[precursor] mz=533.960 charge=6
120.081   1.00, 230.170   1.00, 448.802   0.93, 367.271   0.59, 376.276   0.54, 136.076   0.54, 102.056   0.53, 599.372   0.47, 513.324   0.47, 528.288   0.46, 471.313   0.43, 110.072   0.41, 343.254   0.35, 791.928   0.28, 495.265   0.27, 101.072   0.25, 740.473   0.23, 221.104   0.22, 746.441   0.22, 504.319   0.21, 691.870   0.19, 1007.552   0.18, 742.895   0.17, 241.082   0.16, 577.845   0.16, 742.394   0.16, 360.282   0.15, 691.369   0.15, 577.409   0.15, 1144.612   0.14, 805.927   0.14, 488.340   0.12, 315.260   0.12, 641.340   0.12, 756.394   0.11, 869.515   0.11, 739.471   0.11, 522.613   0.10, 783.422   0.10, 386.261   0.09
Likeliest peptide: [TMT6plex]-LQQFFNHHM[Oxidation]FVLEQEEYK[TMT6plex]K[TMT6plex]
Reliability: 99%
Runners-up: none in contention
Matched intensity: 71%
Cleavages seen: 12 of 18
Observed mass: 3197.716 Da
Order not shown by the fragments: F5-N6, M9-Q14
Peak identities:
m/z 120.081: Imm-F
m/z 230.170: intact tag
m/z 448.802: y3++
m/z 367.271: y2++
m/z 376.276: y1
m/z 136.076: Imm-Y
m/z 102.056: Imm-E
m/z 599.372: b3
m/z 513.324: y4++
m/z 471.313: b2
m/z 110.072: Imm-H
m/z 343.254: b1
m/z 101.072: Imm-Q
m/z 746.441: b4
m/z 504.319: y4-H2O++
m/z 1007.552: b6
m/z 577.845: y5++
m/z 1144.612: b7
m/z 315.260: a1
m/z 641.340: b8++

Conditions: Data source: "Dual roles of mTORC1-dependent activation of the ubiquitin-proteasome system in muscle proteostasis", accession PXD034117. Material from Mus musculus was analysed. Experimental condition: material: skeletal muscle. The protease here was trypsin. Spectra from Q Exactive HF.